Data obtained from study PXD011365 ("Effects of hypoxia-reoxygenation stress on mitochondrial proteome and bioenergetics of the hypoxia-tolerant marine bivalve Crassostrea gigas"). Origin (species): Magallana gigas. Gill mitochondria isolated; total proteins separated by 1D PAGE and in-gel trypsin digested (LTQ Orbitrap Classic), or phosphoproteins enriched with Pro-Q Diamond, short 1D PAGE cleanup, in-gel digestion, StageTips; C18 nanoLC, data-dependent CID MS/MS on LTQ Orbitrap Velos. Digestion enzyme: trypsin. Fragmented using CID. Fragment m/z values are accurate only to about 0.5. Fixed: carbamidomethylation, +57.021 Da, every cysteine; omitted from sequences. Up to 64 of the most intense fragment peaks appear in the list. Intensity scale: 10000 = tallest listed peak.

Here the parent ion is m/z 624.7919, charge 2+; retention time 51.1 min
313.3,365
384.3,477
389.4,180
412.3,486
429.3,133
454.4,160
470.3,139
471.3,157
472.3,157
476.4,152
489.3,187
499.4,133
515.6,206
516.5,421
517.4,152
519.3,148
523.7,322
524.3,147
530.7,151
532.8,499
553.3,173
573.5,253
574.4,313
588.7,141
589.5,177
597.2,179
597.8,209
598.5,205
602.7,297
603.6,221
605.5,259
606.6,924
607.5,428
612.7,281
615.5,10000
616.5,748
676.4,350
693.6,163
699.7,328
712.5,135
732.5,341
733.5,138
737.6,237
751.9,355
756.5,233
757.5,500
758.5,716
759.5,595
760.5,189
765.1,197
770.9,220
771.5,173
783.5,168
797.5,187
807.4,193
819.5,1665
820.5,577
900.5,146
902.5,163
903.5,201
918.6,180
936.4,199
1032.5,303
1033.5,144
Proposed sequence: ALQEMAEEEAK (confidence 0.99)
Molecular formula: C51H85N13O21S
Monoisotopic mass: 1247.5704 Da
Intensity explained: 40%
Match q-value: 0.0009
Residues the ladder does not order: A1-Q3, E4-M5, E7-K11
Annotated peaks:
ion	m/z
b3+	313.3
b5+	573.5
y5+	605.5
precursor-H2O++	615.5
y6+	676.4
b7-NH3+	756.5